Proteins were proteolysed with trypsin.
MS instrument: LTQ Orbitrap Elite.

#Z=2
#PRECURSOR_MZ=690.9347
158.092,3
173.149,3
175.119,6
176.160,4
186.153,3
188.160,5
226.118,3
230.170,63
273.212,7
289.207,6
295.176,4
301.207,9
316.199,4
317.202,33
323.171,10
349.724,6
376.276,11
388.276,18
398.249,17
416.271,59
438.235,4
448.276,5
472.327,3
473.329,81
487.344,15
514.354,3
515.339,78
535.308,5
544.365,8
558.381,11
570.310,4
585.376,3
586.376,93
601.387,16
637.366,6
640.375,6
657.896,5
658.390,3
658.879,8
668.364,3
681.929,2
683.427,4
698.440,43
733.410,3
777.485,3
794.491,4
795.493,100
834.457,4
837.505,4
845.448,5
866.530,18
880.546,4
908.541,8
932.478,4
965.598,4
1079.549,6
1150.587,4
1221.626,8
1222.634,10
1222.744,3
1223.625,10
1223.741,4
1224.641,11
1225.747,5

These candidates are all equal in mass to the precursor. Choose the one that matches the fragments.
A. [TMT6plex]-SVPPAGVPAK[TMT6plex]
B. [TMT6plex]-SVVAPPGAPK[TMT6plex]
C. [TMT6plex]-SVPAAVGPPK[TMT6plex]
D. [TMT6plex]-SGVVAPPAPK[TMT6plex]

B

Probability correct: 99%
Interpreted peaks: int(PGA) 226.118, whole tag 230.170, a1 289.207, b1 317.202, int(APPG) 323.171, y5++ 349.724, y1 376.276, a2 388.276, y6++ 398.249, b2 416.271, y2 473.329, a3 487.344, b3 515.339, y3 544.365, a4 558.381, b4 586.376, y4 601.387, p-H2O++ 681.929, b5 683.427, y5 698.440, y6 795.493, b7 837.505, y7 866.530, a8 880.546, b8 908.541, y8 965.598